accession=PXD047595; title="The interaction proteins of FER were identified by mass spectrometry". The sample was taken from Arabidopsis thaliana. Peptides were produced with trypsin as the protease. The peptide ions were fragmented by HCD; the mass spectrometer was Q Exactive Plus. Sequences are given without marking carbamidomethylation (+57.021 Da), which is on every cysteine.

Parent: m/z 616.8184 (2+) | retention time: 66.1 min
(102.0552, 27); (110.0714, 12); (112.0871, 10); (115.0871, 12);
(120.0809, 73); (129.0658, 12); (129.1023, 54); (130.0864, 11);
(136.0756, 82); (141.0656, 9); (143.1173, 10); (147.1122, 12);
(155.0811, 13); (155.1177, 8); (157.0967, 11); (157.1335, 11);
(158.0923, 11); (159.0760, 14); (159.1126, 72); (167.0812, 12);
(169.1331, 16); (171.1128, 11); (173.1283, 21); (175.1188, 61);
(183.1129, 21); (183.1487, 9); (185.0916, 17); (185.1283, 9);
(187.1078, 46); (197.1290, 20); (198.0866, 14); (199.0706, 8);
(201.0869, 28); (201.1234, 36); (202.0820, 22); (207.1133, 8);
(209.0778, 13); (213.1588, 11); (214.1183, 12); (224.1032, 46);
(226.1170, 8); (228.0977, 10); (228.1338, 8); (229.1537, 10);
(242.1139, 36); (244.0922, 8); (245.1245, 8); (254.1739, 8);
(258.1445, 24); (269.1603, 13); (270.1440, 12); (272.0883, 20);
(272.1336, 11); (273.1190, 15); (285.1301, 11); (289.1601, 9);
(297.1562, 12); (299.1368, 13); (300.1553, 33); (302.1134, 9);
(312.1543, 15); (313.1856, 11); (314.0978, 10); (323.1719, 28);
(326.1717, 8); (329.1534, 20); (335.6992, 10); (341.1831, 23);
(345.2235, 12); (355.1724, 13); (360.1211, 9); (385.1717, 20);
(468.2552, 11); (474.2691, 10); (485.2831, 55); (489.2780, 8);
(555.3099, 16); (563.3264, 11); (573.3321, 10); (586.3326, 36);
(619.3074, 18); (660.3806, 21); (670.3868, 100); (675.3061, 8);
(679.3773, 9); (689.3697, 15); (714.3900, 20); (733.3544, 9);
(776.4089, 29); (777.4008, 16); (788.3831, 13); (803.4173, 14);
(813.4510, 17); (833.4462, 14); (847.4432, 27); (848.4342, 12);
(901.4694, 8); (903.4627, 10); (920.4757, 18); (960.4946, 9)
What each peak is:
102.0552 Imm-E
112.0871 Imm-R-NH3
136.0756 Imm-Y
141.0656 b2-H2O+
158.0923 y1-NH3+
159.0760 b2+
175.1188 y1+
198.0866 b3-H2O+
335.6992 y6++
345.2235 y3+
474.2691 y4+
573.3321 y5+
670.3868 y6+
833.4462 y7+
903.4627 y8-NH3+
920.4757 y8+
Rank 1: TGGPSYPVELGR [99%]
Mods: none | Monoisotopic mass: 1231.6197 Da | Share of listed intensity explained: 22% | Cleavages seen: 8 of 11 | Taxon: Arabidopsis thaliana | Specificity: one end was not made by the enzyme | Stretches of unproven order: T1-G2, G3-P4, L10-G11